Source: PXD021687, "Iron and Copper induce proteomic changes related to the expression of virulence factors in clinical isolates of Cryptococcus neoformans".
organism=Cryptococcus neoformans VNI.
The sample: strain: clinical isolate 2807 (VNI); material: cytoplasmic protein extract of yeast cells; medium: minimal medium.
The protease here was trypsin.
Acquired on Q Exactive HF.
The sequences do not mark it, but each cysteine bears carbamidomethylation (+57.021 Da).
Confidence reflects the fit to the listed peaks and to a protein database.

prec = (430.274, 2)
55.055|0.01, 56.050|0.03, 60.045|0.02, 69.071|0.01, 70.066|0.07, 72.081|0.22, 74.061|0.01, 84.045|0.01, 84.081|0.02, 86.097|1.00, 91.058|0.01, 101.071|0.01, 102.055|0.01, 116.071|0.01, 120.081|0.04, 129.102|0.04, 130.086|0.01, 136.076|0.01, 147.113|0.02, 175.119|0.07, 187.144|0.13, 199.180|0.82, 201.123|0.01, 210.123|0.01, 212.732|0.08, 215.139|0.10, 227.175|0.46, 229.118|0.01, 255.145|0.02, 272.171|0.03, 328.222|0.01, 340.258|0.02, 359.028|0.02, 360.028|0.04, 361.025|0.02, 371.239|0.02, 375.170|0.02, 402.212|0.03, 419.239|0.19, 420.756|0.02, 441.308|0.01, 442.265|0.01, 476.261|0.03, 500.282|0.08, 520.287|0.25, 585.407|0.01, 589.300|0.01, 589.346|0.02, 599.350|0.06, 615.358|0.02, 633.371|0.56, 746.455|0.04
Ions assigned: y1 +R (175.12) | y3 +PF (419.24) | y4 +T (520.29) | y5 +I (633.37) | y6 +L (746.46) | b2 +LL (227.18) | b3 +I (340.26) | b4 +T (441.31) | y3-NH3 (402.21) | y5-H2O (615.36) | a2 (199.18) | IT-CO internal (187.14) | IT internal (215.14) | LIT internal (328.22) | immonium P (70.07) | immonium T (74.06) | immonium L/I (86.10) | immonium F (120.08)
Proposed sequence: LLITPFR
ID confidence: good, 95%
Other contenders: -
PTMs: none
Elemental formula: C42H70N10O9
Calculated mass: 858.5327 Da
Explained intensity: 79%
Backbone bonds with an ion: 5 of 6
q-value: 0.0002
Organism: Cryptococcus neoformans
Precursor neutral mass: 858.533 Da